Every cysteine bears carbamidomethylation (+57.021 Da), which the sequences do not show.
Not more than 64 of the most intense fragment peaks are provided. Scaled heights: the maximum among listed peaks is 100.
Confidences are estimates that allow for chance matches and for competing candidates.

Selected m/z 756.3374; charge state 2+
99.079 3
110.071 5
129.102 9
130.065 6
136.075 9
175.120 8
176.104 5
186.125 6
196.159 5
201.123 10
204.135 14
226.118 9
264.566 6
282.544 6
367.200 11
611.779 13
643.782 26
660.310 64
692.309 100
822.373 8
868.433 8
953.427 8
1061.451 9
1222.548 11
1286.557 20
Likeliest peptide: GAPPQETWM(ox)MYGK (0.55) / GAPPQETWMM(ox)YGK (0.30)
Positional isomers that this scan does not fully resolve.
From protein: Glutathione s-transferase, n-terminal domain containing protein (TGME49_306030, A0A125YIG5)
Protein positions: 316-328
Protein's organism: Toxoplasma gondii
Interpreted peaks (first sequence): 692.31 (y11++); 660.31 (y11-CH4SO++); 643.78 (y10++); 1286.56 (y10); 204.14 (y2); 611.78 (y10-CH4SO++); 367.20 (y3); 129.10 (y1-H2O); 136.08 (Imm-Y); 226.12 (b3); 1061.45 (y8); 186.13 (y2-H2O)

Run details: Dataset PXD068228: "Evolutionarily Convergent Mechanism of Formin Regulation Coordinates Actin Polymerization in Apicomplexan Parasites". Source organism: Toxoplasma gondii ME49. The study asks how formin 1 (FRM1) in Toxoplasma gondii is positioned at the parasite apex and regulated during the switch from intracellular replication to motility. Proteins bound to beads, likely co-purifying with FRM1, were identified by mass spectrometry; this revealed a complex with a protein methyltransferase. Protease for the digest: trypsin. Instrument of acquisition: Orbitrap Eclipse.